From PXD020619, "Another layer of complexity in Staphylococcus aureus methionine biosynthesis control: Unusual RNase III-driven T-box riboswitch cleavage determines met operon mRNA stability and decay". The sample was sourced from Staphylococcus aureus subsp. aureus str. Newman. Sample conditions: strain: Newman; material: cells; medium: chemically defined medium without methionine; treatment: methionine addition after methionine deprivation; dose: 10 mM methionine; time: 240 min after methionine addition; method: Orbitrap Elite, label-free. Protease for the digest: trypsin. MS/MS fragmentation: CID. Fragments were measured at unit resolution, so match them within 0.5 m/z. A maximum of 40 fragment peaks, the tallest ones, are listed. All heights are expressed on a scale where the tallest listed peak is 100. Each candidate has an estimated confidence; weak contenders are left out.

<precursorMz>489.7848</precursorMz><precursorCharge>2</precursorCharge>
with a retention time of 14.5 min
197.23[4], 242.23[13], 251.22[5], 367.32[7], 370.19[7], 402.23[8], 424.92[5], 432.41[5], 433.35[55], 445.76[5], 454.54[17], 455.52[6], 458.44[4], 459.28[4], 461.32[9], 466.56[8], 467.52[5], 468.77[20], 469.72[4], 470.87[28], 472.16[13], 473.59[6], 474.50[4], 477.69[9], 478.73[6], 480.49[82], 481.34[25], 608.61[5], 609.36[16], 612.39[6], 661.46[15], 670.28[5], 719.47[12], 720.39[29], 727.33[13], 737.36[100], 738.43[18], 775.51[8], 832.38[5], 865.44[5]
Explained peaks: 242.23 b2, 367.32 y3, 370.19 b3, 433.35 y7(2+), 609.36 y5, 612.39 b5, 719.47 y6-H2O, 720.39 y6-NH3, 737.36 y6, 738.43 y6 13C, 775.51 b6, 832.38 b7, 865.44 y7
Best candidate: IKQELYGK [0.99]
Chemical formula: C45H75N11O13
Calculated monoisotopic mass: 977.5546 Da
Precursor error: +0.5 ppm
Matched intensity: 47%
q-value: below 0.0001
From protein: Glycerol-3-phosphate cytidylyltransferase (tagD, A0A0H3KBB7)
Organism: Staphylococcus aureus
Measured neutral mass: 977.555 Da